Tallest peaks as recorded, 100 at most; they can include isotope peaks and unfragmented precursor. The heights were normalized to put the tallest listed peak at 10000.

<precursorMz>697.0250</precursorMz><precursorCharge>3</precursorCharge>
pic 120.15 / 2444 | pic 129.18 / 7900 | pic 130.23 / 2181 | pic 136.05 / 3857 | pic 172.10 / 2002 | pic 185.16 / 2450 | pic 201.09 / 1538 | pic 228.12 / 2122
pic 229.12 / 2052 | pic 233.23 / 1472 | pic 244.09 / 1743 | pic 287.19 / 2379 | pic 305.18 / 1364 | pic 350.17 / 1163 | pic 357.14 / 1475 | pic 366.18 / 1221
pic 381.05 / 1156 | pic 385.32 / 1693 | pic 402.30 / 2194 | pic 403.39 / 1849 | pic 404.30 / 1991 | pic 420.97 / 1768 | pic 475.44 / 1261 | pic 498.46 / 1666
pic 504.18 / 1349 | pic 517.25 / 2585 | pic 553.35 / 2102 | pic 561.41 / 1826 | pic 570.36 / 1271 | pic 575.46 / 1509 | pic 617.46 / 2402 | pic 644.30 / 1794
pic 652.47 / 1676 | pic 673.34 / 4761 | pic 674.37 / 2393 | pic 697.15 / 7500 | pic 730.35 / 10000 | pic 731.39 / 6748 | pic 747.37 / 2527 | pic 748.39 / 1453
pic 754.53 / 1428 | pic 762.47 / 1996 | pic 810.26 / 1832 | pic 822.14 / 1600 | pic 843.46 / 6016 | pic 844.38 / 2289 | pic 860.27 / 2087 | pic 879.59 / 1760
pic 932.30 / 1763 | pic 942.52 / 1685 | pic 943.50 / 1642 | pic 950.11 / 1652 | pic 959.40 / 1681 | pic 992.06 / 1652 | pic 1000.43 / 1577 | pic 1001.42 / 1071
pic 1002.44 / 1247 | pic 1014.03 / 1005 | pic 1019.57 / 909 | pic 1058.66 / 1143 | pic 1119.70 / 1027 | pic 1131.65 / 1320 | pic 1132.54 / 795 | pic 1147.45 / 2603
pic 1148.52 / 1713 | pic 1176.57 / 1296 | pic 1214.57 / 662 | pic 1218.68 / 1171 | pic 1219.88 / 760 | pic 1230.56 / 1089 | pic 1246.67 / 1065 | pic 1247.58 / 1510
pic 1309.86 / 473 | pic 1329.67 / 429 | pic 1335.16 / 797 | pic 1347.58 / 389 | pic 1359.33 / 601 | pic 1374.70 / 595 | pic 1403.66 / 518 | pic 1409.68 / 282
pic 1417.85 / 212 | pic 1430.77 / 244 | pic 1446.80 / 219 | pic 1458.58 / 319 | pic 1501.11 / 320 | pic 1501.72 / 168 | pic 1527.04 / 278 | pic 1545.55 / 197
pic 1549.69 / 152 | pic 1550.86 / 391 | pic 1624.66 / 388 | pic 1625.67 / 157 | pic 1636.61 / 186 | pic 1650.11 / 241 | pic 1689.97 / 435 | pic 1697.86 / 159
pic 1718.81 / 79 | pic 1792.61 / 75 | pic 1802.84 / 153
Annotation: y3 +INR 402.30, y4 +D 517.25, y6 +GV 673.34, y7 +G 730.35, y8 +L 843.46, y9 +V 942.52, y11 +EF 1218.68, y15 1689.97, y17(2+) +DL 959.40, b2 +NG 172.10, b3 +D 287.19, b6 +LDE 644.30, b9 +VKE 1000.43, b10 +F 1147.45, b11 +V 1246.67, y12-17 1329.67, imm. F 120.15, y6 M+1 674.37, b9 M+1 1001.42, b10 M+1 1148.52
Suggested sequence: NGDLDEVKEFVLGGVDINR
Estimated probability: 99%
Mods: none
Elemental formula: C90H145N25O32
Calculated mass: 2088.0487 Da
Share of listed intensity explained: 31%
Cleavages seen: 12 of 18
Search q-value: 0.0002
From protein: Myotrophin (mtpn.L, A0A8J0U4C9)
Organism: Xenopus laevis
Neutral mass: 2088.053 Da
Residues the ladder does not order: N1-G2, D5-E6, V7-K8, G14-V15, I17-R19

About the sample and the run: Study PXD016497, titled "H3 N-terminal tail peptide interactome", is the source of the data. Taxonomy: Xenopus laevis. Sample conditions: material: egg extract; extract: biotinylated H3.3 N-terminal tail peptide pull-down, streptavidin beads. Digestion protease: trypsin. MS/MS on Orbitrap Fusion, fragmentation by HCD. Fragment masses are of low resolution, good to about 0.5 m/z.